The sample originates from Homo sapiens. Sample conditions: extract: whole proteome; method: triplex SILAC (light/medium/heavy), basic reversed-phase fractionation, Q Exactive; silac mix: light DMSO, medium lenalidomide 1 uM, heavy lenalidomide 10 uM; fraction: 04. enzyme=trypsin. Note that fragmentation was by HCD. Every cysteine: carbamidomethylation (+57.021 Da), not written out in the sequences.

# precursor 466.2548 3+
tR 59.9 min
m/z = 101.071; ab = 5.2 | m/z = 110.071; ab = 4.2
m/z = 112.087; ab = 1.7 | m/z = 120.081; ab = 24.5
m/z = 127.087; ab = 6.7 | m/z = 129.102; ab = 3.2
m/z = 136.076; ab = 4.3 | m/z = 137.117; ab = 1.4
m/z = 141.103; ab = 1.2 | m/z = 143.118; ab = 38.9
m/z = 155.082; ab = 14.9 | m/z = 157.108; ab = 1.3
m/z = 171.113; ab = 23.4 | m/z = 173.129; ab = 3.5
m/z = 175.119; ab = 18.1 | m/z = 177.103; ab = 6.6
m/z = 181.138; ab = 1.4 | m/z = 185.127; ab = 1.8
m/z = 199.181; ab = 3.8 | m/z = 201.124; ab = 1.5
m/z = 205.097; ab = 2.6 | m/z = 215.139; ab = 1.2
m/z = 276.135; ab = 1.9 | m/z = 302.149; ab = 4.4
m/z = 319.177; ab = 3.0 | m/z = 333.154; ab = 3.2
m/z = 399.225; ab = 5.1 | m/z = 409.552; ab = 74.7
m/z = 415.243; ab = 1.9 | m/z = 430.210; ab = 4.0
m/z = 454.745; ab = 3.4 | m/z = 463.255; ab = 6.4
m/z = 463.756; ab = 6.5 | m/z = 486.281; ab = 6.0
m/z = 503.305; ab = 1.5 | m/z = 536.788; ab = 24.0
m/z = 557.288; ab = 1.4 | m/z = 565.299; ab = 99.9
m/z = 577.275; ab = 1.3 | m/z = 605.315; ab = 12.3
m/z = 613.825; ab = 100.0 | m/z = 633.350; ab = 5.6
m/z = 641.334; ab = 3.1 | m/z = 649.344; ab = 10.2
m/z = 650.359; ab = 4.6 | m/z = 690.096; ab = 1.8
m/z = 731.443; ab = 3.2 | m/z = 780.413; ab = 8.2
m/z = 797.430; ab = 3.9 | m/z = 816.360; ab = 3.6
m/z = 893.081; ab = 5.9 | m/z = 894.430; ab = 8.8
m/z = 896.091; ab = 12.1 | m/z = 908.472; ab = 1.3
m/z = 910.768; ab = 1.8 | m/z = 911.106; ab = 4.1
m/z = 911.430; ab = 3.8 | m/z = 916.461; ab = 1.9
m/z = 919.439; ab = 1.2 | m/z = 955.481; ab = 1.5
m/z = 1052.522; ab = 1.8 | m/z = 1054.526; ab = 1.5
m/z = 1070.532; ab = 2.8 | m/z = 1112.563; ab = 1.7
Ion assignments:
175.12 → y1
503.31 → y4
399.23 → y6(2+)
463.26 → y7(2+)
536.79 → y8(2+)
565.30 → y9(2+)
613.83 → y10(2+)
409.55 → y10(3+)
649.34 → y11(2+)
171.11 → b2
157.11 → y1-H2O
415.24 → y3-NH3
486.28 → y4-NH3
633.35 → y5-NH3
780.41 → y6-NH3
908.47 → y7-NH3
454.75 → y7-NH3(2+)
1112.56 → y9-NH3
605.32 → y10-NH3(2+)
143.12 → a2
127.09 → int PG-CO
155.08 → int PG
177.10 → int GF-CO
205.10 → int GF
276.14 → int FQ
302.15 → int PGF
333.15 → int GFQ
430.21 → int PGFQ
577.28 → int PGFQF
101.07 → imm(Q)
112.09 → imm(R-NH3)
120.08 → imm(F)
463.76 → y7(2+) M+1
Rank 1: VAPGFQFFATRR (almost certain)
Modified residues: none; Calculated mass: 1395.7412 Da; Precursor mass error: +1.0 ppm; Explained intensity: 84%; Bond coverage: 8 of 11; From protein: Midasin (MDN1, Q9NU22); Residues: 434-445; Observed mass: 1395.743 Da; Order not shown by the fragments: A9-R11